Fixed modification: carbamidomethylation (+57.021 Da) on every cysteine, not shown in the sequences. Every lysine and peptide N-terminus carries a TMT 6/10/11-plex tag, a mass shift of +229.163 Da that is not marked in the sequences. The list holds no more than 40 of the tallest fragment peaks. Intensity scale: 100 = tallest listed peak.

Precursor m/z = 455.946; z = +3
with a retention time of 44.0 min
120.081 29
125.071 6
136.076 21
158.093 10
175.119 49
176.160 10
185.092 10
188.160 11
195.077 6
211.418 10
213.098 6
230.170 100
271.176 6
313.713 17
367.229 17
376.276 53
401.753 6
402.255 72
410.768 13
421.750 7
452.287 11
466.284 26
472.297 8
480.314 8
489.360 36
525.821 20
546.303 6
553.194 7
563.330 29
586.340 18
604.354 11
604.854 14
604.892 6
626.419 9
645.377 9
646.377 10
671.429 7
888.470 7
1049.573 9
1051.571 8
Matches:
* KTDQFLR - fairly confident
Mods: only the fixed ones
Calculated monoisotopic mass: 1364.8182 Da
Cleavages seen: 3 of 6
Source protein: Ubiquinone biosynthesis protein COQ9, mitochondrial (Coq9, Q8K1Z0)
Protein positions: 172-178
Neutral mass: 1364.816 Da
What each peak is:
ion	m/z
y1	175.12
y4	563.33
b3^2+	402.26
b4^2+	466.28
y1-NH3	158.09
y2-NH3	271.18
y4-NH3	546.30
imm F	120.08
whole tag	230.17

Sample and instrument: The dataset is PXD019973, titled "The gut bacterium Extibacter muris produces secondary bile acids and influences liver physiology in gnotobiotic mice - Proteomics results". The sample under study is from Mus musculus. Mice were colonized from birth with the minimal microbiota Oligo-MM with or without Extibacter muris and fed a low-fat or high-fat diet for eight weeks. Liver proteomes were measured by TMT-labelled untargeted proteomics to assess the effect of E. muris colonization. Recorded for this sample: material: liver. The peptides result from digestion with trypsin. The instrument was Q Exactive HF.